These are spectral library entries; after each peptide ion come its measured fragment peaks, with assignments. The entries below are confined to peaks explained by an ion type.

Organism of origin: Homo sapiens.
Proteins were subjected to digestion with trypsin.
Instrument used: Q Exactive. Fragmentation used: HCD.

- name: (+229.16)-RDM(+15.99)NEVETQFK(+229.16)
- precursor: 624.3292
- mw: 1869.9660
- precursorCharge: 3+
# Peak m/z	rel. int. [%]	assignment
120.081	15	imm(F)
230.170	100	cleaved tag
251.152	28	b(2) 2+
376.275	82	y(1)
446.214	32	b(5) 2+
484.271	7	b(2)-NH3
495.747	5	b(6) 2+
523.344	100	y(2)
560.270	16	b(7) 2+
602.997	40	prec-CH4SO 3+
603.331	56	prec-CH4SO 3+ isotope
631.307	6	b(3)-NH3
634.374	30	y(3)-NH3
651.402	33	y(3)
745.347	6	b(4)-NH3
752.451	39	y(4)
827.422	14	b(5)-CH4SO
863.482	7	y(5)-H2O
874.395	5	b(5)-NH3
881.496	30	y(5)
980.560	14	y(6)
Confidence: 0.99

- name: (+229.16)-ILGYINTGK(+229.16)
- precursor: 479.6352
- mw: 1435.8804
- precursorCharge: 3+
# Peak m/z	rel. int. [%]	assignment
136.076	32	imm(Y)
188.103	2	int. NT-CO
216.098	2	int. NT
228.134	2	int. IN
230.170	48	cleaved tag
315.259	20	a(1)
315.692	4	y(4)-H2O 2+
316.184	2	y(4)-NH3 2+
343.254	33	b(1)
376.276	21	y(1)
428.343	4	a(2)
433.297	51	y(2)
456.338	24	b(2)
513.360	100	b(3)
516.334	2	y(3)-H2O
534.345	20	y(3)
630.377	11	y(4)-H2O
631.360	15	y(4)-NH3
648.385	10	y(4)
648.428	42	a(4)
676.423	56	b(4)
761.512	3	a(5)
789.505	6	b(5)
903.547	2	b(6)
Confidence: 0.99